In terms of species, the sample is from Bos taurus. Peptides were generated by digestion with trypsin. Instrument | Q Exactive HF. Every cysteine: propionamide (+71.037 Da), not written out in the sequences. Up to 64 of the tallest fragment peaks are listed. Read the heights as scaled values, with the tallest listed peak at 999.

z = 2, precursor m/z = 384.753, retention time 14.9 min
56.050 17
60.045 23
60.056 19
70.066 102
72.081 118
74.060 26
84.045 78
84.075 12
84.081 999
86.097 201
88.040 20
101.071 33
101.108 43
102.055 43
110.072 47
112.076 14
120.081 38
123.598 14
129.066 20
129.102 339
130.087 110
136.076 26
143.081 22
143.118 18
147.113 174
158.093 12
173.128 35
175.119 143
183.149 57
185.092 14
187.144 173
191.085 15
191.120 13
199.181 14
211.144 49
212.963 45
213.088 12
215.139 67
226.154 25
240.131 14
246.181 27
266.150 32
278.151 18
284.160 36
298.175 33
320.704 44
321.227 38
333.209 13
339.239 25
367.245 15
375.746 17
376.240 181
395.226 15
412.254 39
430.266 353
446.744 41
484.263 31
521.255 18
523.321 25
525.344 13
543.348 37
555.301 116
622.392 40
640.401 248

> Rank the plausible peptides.
KPIPSVK
Certainty: very high
Could also be: none in contention

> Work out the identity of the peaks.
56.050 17 none
60.045 23 imm S
60.056 19 none
70.066 102 imm P
72.081 118 imm V
74.060 26 none
84.045 78 none
84.075 12 none
84.081 999 imm K-NH3
86.097 201 imm L/I
88.040 20 none
101.071 33 none
101.108 43 a1
102.055 43 none
110.072 47 none
112.076 14 none
120.081 38 none
123.598 14 none
129.066 20 none
129.102 339 y1-H2O
130.087 110 y1-NH3
136.076 26 none
143.081 22 none
143.118 18 none
147.113 174 y1
158.093 12 none
173.128 35 none
175.119 143 none
183.149 57 none
185.092 14 none
187.144 173 none
191.085 15 none
191.120 13 none
199.181 14 none
211.144 49 none
212.963 45 none
213.088 12 none
215.139 67 none
226.154 25 b2
240.131 14 none
246.181 27 y2
266.150 32 int. PSV-H2O
278.151 18 none
284.160 36 int. PSV
298.175 33 int. IPS
320.704 44 y6++
321.227 38 b3-H2O
333.209 13 y3
339.239 25 b3
367.245 15 none
375.746 17 p-H2O++
376.240 181 p-NH3++
395.226 15 int. PIPS
412.254 39 y4-H2O
430.266 353 y4
446.744 41 none
484.263 31 none
521.255 18 none
523.321 25 b5
525.344 13 y5-H2O
543.348 37 y5
555.301 116 none
622.392 40 b6
640.401 248 y6

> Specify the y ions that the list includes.
y1, y2, y3, y4, y5 and y6.

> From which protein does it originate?
Dihydropyrimidine dehydrogenase [NADP(+)] (DPYD, Q28007), residues 916 to 922 (other genes whose proteins hold it: 1).

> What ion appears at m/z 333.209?
mz=333.209; ion=y3; description=the last 3 residues (SVK), charge 1+